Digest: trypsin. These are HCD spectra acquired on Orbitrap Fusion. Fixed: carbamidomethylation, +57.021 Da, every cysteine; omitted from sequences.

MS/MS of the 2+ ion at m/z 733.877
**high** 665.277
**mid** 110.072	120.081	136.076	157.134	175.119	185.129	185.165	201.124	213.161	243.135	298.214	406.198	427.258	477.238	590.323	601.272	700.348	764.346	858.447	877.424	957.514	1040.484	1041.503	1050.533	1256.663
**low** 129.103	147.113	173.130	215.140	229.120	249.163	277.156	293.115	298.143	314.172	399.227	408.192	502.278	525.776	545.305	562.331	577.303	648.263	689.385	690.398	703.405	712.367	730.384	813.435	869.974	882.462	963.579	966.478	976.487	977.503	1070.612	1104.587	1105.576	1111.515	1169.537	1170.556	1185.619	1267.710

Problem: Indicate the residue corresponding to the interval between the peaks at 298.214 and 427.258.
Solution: The step is 129.044; glutamate (E) has residue mass 129.043 and matches it.

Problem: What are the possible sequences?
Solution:
1) LALEYIVPCM[Oxidation]NK, secure

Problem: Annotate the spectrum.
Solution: 129.103 [y1-H2O], 136.076 [imm(Y)], 147.113 [y1], 157.134 [a2], 185.129 [b2], 298.214 [b3], 314.172 [int ALE], 406.198 [int LEY], 408.192 [y3], 427.258 [b4], 477.238 [int ALEY], 590.323 [b5], 665.277 [y5], 700.348 [y6-CH4SO], 703.405 [b6], 764.346 [y6], 813.435 [y7-CH4SO], 877.424 [y7], 1169.537 [y9]